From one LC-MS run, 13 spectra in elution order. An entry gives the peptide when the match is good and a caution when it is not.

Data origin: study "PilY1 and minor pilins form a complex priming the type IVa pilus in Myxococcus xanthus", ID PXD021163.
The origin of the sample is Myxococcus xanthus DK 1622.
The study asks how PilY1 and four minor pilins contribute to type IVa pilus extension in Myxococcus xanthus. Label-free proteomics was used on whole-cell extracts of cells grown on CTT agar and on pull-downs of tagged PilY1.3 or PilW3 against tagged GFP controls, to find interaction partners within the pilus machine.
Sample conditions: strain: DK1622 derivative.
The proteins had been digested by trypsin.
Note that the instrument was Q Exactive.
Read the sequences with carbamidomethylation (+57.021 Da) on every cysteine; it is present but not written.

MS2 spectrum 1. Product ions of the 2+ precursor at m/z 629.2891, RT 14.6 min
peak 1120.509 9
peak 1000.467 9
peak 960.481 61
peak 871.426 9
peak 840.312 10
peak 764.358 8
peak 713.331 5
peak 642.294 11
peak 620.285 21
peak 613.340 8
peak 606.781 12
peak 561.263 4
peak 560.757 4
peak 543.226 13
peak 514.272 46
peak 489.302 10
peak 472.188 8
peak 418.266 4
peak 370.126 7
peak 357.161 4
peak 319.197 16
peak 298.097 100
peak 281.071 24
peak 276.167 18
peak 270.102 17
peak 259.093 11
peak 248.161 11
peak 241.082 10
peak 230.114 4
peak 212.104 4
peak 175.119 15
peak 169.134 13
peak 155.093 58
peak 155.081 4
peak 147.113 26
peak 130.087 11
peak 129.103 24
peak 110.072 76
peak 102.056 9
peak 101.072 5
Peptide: HCPVCDAVATK, probability 99%
PTMs: only the fixed ones; Formula: C51H84N16O17S2; Calculated monoisotopic mass: 1256.5642 Da; Protein: DNA ligase (ligA, Q1D0P7); Protein's organism: Myxococcus xanthus
Assigned peaks:
298.097,b2
110.072,Imm-H
960.481,y9
147.113,y1
129.103,y1-H2O
620.285,p-H2O^2+
270.102,a2
319.197,y3
543.226,PVCDA internal
642.294,PVCDAV internal
130.087,y1-NH3
248.161,y2
489.302,y5
840.312,b7
1120.509,y10
472.188,PVCD internal
764.358,y7
561.263,y10^2+ M+1
357.161,CPV internal
560.757,y10^2+
418.266,y4

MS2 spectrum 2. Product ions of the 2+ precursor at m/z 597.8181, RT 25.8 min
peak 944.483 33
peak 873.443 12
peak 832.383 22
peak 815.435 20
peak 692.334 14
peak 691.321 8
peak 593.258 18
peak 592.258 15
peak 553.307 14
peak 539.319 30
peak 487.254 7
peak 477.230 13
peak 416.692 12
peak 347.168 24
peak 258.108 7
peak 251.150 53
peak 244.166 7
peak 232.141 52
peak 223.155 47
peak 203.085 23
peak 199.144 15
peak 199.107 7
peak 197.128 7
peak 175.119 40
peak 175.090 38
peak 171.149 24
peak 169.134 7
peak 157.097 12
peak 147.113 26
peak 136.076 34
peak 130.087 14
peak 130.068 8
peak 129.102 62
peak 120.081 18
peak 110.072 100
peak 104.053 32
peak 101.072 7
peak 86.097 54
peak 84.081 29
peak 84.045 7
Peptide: HLAGAAVLDDGR, probability 90%
PTMs: none; Formula: C50H83N17O17; Calculated monoisotopic mass: 1193.6153 Da; Protein: histidine kinase (cheA4, Q1D8X0); Protein's organism: Myxococcus xanthus
Assigned peaks:
110.072,Imm-H
86.097,Imm-L/I
251.150,b2
232.141,y2
223.155,a2
175.119,y1
944.483,y10
347.168,y3
873.443,y9

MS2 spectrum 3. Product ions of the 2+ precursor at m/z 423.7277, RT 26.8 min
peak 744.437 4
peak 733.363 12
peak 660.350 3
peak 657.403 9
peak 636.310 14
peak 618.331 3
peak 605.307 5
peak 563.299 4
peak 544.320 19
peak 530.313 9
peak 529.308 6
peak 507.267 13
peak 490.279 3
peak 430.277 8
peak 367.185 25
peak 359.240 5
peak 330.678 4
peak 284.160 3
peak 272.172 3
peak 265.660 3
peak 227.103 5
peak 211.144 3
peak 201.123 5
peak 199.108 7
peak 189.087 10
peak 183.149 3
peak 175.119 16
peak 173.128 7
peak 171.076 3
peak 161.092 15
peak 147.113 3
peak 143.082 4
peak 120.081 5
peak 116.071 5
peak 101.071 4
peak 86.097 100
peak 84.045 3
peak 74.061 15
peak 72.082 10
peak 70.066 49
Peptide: LDQAFPR, probability 80%; LPEGFQR, probability 5%
The evidence is split between these peptides.
Assigned peaks under the best match:
86.097,Imm-L/I
70.066,Imm-P
367.185,y6^2+
175.119,y1
733.363,y6
201.123,a2
120.081,Imm-F
101.071,Imm-Q
272.172,y2
490.279,y4
84.045,Imm-Q-NH3
618.331,y5
Likely co-fragmented peptide: TSLNAALR/2 at m/z 423.25, with b2 189.087, y3 359.240, y4 430.277, y5 544.320, y6 657.403, y7 744.437

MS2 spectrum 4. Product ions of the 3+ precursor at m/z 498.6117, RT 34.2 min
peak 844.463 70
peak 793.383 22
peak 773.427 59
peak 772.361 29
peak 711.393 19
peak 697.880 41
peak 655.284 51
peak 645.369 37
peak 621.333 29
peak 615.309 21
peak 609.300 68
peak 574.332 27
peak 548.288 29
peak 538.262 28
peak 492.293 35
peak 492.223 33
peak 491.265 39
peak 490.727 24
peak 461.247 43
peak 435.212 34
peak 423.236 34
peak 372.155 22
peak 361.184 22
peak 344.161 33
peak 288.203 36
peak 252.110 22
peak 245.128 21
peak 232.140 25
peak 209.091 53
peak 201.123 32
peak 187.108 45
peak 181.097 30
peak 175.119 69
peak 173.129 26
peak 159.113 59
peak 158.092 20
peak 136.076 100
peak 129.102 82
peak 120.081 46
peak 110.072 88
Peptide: VSLVNHAQAIAQSR, probability 99%
PTMs: none; Formula: C63H108N22O20; Calculated monoisotopic mass: 1492.8110 Da; Protein: Alpha-L-glutamate ligases, RimK family (MXAN_3061, Q1D7V4); Protein's organism: Myxococcus xanthus
Assigned peaks:
110.072,Imm-H
844.463,y8
175.119,y1
773.427,y7
159.113,a2
187.108,b2
461.247,y4
697.880,y13^2+
491.265,y9^2+
645.369,y6
201.123,SL internal
548.288,y10^2+
574.332,y5
173.129,SL-CO internal
252.110,NH internal
245.128,y2-NH3
158.092,y1-NH3

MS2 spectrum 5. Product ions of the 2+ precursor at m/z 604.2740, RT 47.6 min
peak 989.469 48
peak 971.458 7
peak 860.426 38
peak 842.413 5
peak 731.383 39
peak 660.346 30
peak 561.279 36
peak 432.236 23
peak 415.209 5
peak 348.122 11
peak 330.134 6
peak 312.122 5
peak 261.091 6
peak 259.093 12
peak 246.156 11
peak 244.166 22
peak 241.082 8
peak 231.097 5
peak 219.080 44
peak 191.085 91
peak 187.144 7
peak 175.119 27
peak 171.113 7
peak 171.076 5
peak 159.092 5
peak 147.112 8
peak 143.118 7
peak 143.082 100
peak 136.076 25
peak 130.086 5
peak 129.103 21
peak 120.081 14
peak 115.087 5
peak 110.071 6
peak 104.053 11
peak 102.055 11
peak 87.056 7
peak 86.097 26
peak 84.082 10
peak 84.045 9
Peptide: SMEEAVEWAR, probability 99%
PTMs: none; Formula: C51H78N14O18S; Calculated monoisotopic mass: 1206.5339 Da; Protein: DGPF domain protein (MXAN_6510, Q1CY90); Protein's organism: Myxococcus xanthus
Assigned peaks:
191.085,a2
989.469,y8
219.080,b2
731.383,y6
860.426,y7
561.279,y4
660.346,y5
175.119,y1
432.236,y3
259.093,EE internal
246.156,y2
102.055,Imm-E
348.122,b3
104.053,Imm-M
84.045,Imm-E-H2O
241.082,EE-H2O internal
971.458,y8-H2O
143.118,AV-CO internal
171.113,AV internal
261.091,ME internal
415.209,y3-NH3
159.092,Imm-W
231.097,EE-CO internal
842.413,y7-H2O

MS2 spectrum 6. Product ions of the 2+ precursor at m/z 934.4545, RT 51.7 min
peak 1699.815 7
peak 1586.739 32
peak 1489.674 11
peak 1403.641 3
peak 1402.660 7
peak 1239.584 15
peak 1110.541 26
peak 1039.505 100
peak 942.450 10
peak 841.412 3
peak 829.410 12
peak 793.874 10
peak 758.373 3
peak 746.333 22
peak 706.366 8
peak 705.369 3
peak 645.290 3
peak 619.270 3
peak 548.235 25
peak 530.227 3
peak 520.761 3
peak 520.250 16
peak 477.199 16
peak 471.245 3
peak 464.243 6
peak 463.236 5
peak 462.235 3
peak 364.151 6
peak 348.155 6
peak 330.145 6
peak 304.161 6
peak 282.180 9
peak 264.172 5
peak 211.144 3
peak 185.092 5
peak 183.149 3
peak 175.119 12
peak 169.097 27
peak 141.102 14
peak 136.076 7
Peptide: APLPSYEAPPVPESEER, probability 99%
PTMs: none; Formula: C83H126N20O29; Calculated monoisotopic mass: 1866.9000 Da; Protein: Uncharacterized protein (MXAN_0111, Q1DG29); Protein's organism: Myxococcus xanthus
Assigned peaks:
1039.505,y9
1586.739,y14
169.097,b2
1110.541,y10
548.235,PSYEA internal
746.333,y6
477.199,PSYE internal
520.250,y9^2+
1239.584,y11
141.102,a2
175.119,y1
829.410,b8
1489.674,y13
942.450,y8
793.874,y14^2+
282.180,b3
1402.660,y12
136.076,Imm-Y
1699.815,y15
330.145,PSY-H2O internal
364.151,YEA internal
304.161,y2
348.155,PSY internal
264.172,b3-H2O
185.092,PS internal
645.290,PSYEAP internal
758.373,b7
841.412,y15-H2O^2+
183.149,PL-CO internal
211.144,PL internal

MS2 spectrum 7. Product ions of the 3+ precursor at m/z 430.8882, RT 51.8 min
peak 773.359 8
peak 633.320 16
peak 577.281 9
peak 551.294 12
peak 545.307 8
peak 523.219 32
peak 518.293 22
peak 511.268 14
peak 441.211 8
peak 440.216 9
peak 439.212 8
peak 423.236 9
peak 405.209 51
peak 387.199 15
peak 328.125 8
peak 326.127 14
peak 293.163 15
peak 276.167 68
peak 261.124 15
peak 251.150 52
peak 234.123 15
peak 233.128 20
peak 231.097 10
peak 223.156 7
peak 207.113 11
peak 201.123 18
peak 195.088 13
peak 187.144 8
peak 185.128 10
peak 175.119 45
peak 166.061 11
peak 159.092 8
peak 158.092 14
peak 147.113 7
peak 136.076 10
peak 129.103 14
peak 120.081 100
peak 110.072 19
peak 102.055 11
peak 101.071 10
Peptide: LHPYFDLETR, probability 99%
PTMs: none; Formula: C60H87N15O17; Calculated monoisotopic mass: 1289.6404 Da; Protein: Uncharacterized protein (MXAN_1916, Q1DB13); Protein's organism: Myxococcus xanthus
Assigned peaks:
120.081,Imm-F
276.167,y2
251.150,b2
405.209,y3
175.119,y1
523.219,PYFD internal
518.293,y4
233.128,PY-CO internal
110.072,Imm-H
633.320,y5
261.124,PY internal
387.199,y3-H2O
511.268,b4
158.092,y1-NH3
102.055,Imm-E
136.076,Imm-Y
231.097,ET internal
773.359,b6
223.156,a2
Likely co-fragmented peptide: GHMLPSIQTFR/3 at m/z 429.56, with b2 195.088, b3 326.127, y3 423.236, b4 439.212, y4 551.294

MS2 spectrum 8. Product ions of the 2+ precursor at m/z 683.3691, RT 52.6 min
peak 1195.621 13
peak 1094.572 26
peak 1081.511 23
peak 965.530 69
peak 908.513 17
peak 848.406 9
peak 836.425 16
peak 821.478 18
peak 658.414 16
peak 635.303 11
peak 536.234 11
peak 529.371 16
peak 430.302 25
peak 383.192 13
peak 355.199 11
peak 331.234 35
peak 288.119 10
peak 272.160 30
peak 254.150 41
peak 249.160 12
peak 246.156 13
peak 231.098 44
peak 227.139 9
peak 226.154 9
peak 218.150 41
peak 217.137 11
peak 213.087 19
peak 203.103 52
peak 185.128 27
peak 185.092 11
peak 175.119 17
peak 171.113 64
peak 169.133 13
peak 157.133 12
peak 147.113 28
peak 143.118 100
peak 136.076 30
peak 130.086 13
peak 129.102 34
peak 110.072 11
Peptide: GLTEGSYEVVIAK, probability 99%
PTMs: none; Formula: C61H100N14O21; Calculated monoisotopic mass: 1364.7187 Da; Protein: Lipoxygenase family protein (MXAN_1744, Q1DBH9); Protein's organism: Myxococcus xanthus
Assigned peaks:
143.118,a2
965.530,y9
171.113,b2
203.103,TE-CO internal
231.098,TE internal
218.150,y2
254.150,b3-H2O
331.234,y3
129.102,y1-H2O
272.160,b3
136.076,Imm-Y
147.113,y1
185.128,IA internal
1094.572,y10
430.302,y4
213.087,TE-H2O internal
821.478,y7
908.513,y8
529.371,y5
658.414,y6
130.086,y1-NH3
383.192,b4-H2O
1195.621,y11
157.133,IA-CO internal
288.119,TEG internal

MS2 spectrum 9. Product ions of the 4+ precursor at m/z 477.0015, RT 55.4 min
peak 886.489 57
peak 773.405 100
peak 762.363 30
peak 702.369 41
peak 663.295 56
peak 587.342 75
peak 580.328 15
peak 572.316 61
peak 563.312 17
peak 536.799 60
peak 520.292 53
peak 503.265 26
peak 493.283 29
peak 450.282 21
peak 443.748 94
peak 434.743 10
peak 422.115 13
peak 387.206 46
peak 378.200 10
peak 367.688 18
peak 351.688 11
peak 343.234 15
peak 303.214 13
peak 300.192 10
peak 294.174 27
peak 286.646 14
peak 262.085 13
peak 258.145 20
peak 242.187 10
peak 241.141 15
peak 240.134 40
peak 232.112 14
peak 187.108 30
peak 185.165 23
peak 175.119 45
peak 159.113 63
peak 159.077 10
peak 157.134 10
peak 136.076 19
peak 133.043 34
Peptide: KLTCCVASVIADHFKR, probability 99%
PTMs: only the fixed ones; Formula: C82H137N25O23S2; Calculated monoisotopic mass: 1903.9761 Da; Protein: Peptidase, M20 (Glutamate carboxypeptidase) family (MXAN_0543, Q1DEW1); Protein's organism: Myxococcus xanthus
Assigned peaks:
773.405,y6
443.748,y7^2+
587.342,y4
159.113,SV-CO internal
572.316,y10^2+
536.799,y9^2+
886.489,y7
663.295,b5
387.206,y6^2+
175.119,y1
702.369,y5
240.134,VAS-H2O internal
133.043,Imm-C(cam)
762.363,b6
187.108,SV internal
493.283,y8^2+
294.174,y4^2+
503.265,b4
450.282,y3
258.145,VAS internal
563.312,y10-H2O^2+
343.234,b3
262.085,TC internal
422.115,TCC internal
303.214,y2
351.688,y5^2+
159.077,AS internal
300.192,SVI internal
242.187,b2
434.743,y7-H2O^2+
378.200,y6-H2O^2+

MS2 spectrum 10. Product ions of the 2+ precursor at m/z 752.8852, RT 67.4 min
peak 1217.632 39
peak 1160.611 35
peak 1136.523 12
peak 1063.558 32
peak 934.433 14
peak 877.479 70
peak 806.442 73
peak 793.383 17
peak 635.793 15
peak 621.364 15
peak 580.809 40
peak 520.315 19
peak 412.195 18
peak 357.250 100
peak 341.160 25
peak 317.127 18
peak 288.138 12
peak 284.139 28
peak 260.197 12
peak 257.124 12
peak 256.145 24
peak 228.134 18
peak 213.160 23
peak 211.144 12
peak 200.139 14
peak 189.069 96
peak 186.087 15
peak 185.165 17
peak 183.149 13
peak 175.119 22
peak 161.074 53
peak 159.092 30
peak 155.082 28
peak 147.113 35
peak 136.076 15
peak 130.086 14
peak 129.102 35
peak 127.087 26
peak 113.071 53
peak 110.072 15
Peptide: GMVGPWAGQTYPLK, probability 99%
PTMs: none; Formula: C70H105N17O18S; Calculated monoisotopic mass: 1503.7544 Da; Protein: FHA domain/tetratricopeptide repeat protein (MXAN_3108, Q1D7R2); Protein's organism: Myxococcus xanthus
Assigned peaks:
357.250,y3
189.069,b2
806.442,y7
877.479,y8
161.074,a2
580.809,y10^2+
1217.632,y11
147.113,y1
129.102,y1-H2O
1160.611,y10
1063.558,y9
159.092,Imm-W
284.139,PW internal
155.082,GP internal
127.087,GP-CO internal
341.160,GPW internal
256.145,PW-CO internal
520.315,y4
412.195,GPWA internal
621.364,y5
136.076,Imm-Y
186.087,GQ internal
130.086,y1-NH3
183.149,PL-CO internal
257.124,AGQ internal
288.138,b3
260.197,y2
211.144,PL internal

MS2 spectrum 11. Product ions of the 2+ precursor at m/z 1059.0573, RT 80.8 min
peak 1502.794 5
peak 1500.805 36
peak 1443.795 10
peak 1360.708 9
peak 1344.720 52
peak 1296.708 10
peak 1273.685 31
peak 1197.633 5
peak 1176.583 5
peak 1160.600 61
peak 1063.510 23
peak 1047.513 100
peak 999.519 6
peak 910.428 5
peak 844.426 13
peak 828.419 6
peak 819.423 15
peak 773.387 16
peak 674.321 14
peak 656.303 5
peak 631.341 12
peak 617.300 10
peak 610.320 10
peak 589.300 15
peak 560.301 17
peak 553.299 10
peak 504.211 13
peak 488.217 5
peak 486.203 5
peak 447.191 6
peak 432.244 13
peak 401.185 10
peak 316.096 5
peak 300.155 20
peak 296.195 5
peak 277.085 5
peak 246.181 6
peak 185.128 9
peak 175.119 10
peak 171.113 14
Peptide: AVEM(+15.99)GLGVAILPMSTAQGEVK, probability 99%
PTMs: oxidation on M4; Formula: C91H157N23O30S2; Calculated monoisotopic mass: 2116.0908 Da; Protein: Transcriptional regulator, LysR family (MXAN_1402, Q1DCG4); Protein's organism: Myxococcus xanthus
Assigned peaks:
1047.513,y10
1160.600,y11
1344.720,y13
1500.805,y15
1273.685,y12
300.155,b3
560.301,y5
773.387,b8
819.423,y8
589.300,a6
674.321,b7
171.113,b2
432.244,y4
504.211,b5
844.426,b9
631.341,y6
553.299,b6-CH4SO
617.300,b6
610.320,b7-CH4SO
1443.795,y14
185.128,AI internal
246.181,y2
447.191,b4
488.217,PMSTA internal
277.085,EM(+15.99) internal
656.303,b7-H2O
486.203,b5-H2O

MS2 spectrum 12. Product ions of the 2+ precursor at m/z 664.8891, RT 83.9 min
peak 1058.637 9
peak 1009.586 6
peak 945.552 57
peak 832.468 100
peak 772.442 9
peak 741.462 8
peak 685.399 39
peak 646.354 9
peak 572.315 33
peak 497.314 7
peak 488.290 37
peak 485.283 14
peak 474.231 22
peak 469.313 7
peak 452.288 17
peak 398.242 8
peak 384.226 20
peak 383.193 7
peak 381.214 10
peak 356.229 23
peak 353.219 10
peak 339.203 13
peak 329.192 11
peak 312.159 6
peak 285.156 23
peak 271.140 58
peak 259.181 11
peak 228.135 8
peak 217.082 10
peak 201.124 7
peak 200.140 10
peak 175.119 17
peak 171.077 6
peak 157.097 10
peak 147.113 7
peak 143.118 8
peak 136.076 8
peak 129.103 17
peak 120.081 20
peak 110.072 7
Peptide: VGNLLFLSGVGPR, probability 99%
PTMs: none; Formula: C61H101N17O16; Calculated monoisotopic mass: 1327.7612 Da; Protein: 2-aminomuconate deaminase (MXAN_0920, Q1DDU2); Protein's organism: Myxococcus xanthus
Assigned peaks:
832.468,y8
271.140,b3
945.552,y9
685.399,y7
488.290,NLLF internal
572.315,y6
356.229,a4
285.156,GNL internal
384.226,b4
120.081,Imm-F
175.119,y1
129.103,a2
485.283,y5
329.192,y3
157.097,b2
200.140,NL-CO internal
1058.637,y10
228.135,NL internal
398.242,GNLL internal
201.124,LS internal

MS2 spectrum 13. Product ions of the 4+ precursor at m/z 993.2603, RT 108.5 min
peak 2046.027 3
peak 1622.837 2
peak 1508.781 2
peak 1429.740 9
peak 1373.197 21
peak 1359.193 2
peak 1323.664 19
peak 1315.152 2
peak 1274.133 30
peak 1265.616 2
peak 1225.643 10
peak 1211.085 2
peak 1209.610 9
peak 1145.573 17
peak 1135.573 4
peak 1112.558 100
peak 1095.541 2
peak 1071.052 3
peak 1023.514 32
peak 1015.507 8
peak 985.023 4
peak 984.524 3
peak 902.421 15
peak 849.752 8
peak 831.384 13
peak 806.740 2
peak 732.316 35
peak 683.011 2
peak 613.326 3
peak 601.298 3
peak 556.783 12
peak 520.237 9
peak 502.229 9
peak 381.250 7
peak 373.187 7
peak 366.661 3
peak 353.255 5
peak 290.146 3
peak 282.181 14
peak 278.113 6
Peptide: NYSSWSLRPYLALAHTGQPFQEVVIPLAVPDTEDR, probability 90%
PTMs: none; Formula: C181H273N47O54; Calculated monoisotopic mass: 3969.0061 Da; Protein: Glutathione S-transferase domain protein (MXAN_0874, Q1DDY8); Protein's organism: Myxococcus xanthus
Assigned peaks:
1112.558,y10
732.316,y6
1023.514,b18^2+
1274.133,b22^2+
1373.197,b24^2+
1323.664,b23^2+
1145.573,b20^2+
902.421,y8
282.181,PLA internal
831.384,y7
556.783,y10^2+
1225.643,y11
1209.610,b21^2+
520.237,y4
1429.740,b25^2+
502.229,y4-H2O
1015.507,y9
849.752,b22^3+
381.250,PLAV internal
373.187,QPF internal
278.113,b2
2046.027,b18
613.326,y11^2+
366.661,y6^2+
290.146,y2
601.298,PFQEV internal
1622.837,b14
1315.152,b23-NH3^2+
1265.616,b22-NH3^2+
1095.541,y10-NH3
806.740,b21^3+